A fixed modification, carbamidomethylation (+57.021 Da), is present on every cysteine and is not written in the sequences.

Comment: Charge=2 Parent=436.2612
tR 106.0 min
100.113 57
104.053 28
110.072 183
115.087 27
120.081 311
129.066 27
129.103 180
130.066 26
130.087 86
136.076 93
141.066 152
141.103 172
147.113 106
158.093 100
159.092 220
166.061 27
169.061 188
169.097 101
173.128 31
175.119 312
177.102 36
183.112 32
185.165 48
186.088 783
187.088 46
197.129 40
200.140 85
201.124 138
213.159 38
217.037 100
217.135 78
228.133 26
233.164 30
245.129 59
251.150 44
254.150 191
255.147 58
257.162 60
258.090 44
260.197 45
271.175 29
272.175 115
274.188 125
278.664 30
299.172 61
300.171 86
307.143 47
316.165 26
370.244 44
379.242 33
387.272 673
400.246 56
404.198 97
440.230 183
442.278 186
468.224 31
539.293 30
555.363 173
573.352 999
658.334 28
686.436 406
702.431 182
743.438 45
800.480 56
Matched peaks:
175.12: y1 +R
274.19: y2 +V
387.27: y3 +L
573.35: y4 +W
686.44: y5 +I
800.48: y6 +N
186.09: b2 +AN
299.17: b3 +I
257.16: y2-NH3
370.24: y3-NH3
278.66: y4-NH3++
169.06: b2-NH3
468.22: b4-NH3
158.09: a2
271.18: a3
185.17: LV-CO internal
200.14: NI-CO internal
213.16: LV internal
228.13: NI internal
272.18: IW-CO internal
300.17: IW internal
159.09: Imm-W
Putative IDs: {"ANIWLVR": "high"}
Mods: none | Molecular formula: C41H66N12O9 | Precursor mass error: +0.3 ppm | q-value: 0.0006 | Protein: Acyl-coenzyme A thioesterase MBLAC2 (MBLAC2, Q68D91) | Protein positions: 30-36 | Taxon: Homo sapiens | Observed mass: 870.508 Da

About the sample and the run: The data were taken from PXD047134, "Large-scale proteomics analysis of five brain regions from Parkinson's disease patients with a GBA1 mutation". The biological material was derived from Homo sapiens. Conditions of this sample: material: brain tissue; clinical group: idiopathic Parkinson's disease. Protein cleavage by trypsin. Instrument: Q Exactive HF (fragmentation by HCD).